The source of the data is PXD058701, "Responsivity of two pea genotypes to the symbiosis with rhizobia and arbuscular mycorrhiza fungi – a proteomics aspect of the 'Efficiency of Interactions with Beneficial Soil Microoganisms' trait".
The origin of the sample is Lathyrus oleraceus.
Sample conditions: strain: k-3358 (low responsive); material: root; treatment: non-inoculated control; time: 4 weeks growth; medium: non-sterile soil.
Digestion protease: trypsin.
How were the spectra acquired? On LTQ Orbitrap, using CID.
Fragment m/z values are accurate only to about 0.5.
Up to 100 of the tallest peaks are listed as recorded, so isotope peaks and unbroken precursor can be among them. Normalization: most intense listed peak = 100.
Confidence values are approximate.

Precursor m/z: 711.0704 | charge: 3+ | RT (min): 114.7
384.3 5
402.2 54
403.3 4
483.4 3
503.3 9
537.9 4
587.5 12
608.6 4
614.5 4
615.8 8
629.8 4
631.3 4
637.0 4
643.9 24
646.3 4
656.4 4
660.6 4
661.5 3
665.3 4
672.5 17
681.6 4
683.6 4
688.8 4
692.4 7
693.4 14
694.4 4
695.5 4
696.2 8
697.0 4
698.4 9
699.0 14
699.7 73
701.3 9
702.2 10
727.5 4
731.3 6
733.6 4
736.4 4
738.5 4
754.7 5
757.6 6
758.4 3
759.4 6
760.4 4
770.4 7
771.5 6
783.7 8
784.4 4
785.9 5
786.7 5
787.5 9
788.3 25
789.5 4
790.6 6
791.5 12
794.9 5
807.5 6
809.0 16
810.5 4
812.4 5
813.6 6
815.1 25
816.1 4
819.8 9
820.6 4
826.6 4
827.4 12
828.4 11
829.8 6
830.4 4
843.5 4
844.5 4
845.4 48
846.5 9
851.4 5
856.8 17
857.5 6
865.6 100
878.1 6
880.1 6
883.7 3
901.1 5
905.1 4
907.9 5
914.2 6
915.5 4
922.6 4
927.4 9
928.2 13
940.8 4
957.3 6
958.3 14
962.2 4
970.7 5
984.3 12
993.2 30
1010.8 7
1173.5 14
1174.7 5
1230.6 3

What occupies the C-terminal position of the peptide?
Lysine (K).

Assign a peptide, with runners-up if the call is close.
MKVIAAYLLAVLGGNNTPSAK - confident

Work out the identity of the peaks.
ion	m/z
b17²⁺	865.6
y4	402.2
y9	845.4
b20²⁺	993.2
b16²⁺	815.1
y8	788.3
b12²⁺	643.9
b13²⁺	672.5
b11	1173.5
y9-H2O	827.4
b11²⁺	587.5
y5	503.3
b14²⁺	701.3
y9 isotope	846.5
y7	731.3
b11 isotope	1174.7
y4 isotope	403.3
y8 isotope	789.5

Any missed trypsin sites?
missed=1; after K2.

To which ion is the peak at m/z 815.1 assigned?
The signal at m/z 815.1 is annotated b16²⁺: the first 16 residues (MKVIAAYLLAVLGGNN), charge 2+.

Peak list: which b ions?
b11, b12, b13, b14, b16, b17 and b20.

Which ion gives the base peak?
m/z 865.6 = b17²⁺; the first 17 residues (MKVIAAYLLAVLGGNNT), charge 2+.